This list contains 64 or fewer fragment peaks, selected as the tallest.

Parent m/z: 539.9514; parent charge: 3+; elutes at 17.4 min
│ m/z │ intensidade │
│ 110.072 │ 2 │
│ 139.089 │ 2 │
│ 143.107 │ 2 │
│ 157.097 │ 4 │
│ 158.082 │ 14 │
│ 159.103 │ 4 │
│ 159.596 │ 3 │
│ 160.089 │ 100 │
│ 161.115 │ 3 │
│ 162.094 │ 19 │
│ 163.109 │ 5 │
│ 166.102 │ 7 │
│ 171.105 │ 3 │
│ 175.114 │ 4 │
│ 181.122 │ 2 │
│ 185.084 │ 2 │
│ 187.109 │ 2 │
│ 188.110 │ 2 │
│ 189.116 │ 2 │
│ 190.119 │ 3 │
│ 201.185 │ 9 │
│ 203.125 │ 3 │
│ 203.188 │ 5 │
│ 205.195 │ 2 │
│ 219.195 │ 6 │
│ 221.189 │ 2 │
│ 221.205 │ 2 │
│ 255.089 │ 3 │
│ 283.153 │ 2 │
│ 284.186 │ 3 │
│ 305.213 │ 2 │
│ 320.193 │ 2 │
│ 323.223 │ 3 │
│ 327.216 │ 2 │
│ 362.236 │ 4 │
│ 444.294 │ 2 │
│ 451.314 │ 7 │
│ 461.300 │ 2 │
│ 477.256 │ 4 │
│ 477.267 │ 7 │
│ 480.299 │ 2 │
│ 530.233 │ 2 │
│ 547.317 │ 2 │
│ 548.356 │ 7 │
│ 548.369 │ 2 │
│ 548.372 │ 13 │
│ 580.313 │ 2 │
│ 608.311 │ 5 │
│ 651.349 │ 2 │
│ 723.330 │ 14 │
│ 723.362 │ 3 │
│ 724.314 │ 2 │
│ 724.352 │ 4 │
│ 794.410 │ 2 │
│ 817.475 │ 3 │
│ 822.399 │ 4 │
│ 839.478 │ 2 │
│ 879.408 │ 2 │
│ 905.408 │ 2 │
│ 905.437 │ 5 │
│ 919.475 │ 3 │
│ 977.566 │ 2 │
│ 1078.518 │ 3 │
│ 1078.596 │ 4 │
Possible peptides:
- [+304.2054]-GDMDVTM[+15.9949]PK[+304.2054] | 0.99
Elemental formula: C54[13C]14H116N16[15N]2O22S2 | Precursor error: -2.4 ppm | Backbone bonds with an ion: 7 of 8 | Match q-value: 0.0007 | Protein match: AHNAK nucleoprotein (Ahnak, E9Q616) | Species: Mus musculus | Observed mass: 1616.832 Da | Order taken from the database: T6-M7
Fragment assignments: 305.213 -> tag ion; 362.236 -> b1; 451.314 -> y1; 477.256 -> b2; 548.372 -> y2; 580.313 -> a3; 608.311 -> b3; 723.330 -> b4; 822.399 -> b5; 905.437 -> b6-H2O

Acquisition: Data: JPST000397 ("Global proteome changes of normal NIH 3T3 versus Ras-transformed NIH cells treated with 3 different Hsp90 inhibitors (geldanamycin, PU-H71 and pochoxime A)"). Species: Mus musculus. Sample conditions: material: cultured fibroblast cells; time: 24 h treatment; medium: DMEM with 10% fetal bovine serum; mixed in run: normal NIH-3T3 and Ras-transformed NIH-3T3 cells treated with vehicle (DMSO), geldanamycin, PU-H71 or pochoxime A. Digestion was done with trypsin. Mass spectrometer: TripleTOF 5600.